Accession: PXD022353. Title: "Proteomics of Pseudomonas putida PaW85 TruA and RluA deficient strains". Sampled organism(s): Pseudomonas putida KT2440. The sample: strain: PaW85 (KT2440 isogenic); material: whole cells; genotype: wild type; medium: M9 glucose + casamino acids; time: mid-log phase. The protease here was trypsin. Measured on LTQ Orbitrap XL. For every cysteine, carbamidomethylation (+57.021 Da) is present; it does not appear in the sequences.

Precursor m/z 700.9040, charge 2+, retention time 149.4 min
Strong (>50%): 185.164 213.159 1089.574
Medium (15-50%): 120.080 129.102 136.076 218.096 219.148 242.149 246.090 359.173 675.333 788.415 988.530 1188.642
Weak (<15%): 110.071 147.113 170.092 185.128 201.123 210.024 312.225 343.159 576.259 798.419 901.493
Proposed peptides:
1) IVVTSILVDDQAK, 0.99
Chemical formula: C62H109N15O21
Monoisotopic mass: 1399.7922 Da
Precursor mass error: +0.9 ppm
Matched intensity: 67%
Backbone bonds with an ion: 8 of 12
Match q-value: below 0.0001
Source protein: VOC domain-containing protein (PP_2573, Q88JS5)
Location: 3-15
Measured neutral mass: 1399.793 Da
Order taken from the database: I1-V2, D9-A12
Ions assigned:
b2+: 213.159
a2+: 185.164
y10+: 1089.574
y11+: 1188.642
y7+: 788.415
y1-H2O+: 129.102
y6+: 675.333
y9+: 988.530
y8+: 901.493
b3+: 312.225
y2-NH3+: 201.123
y5+: 576.259
y1+: 147.113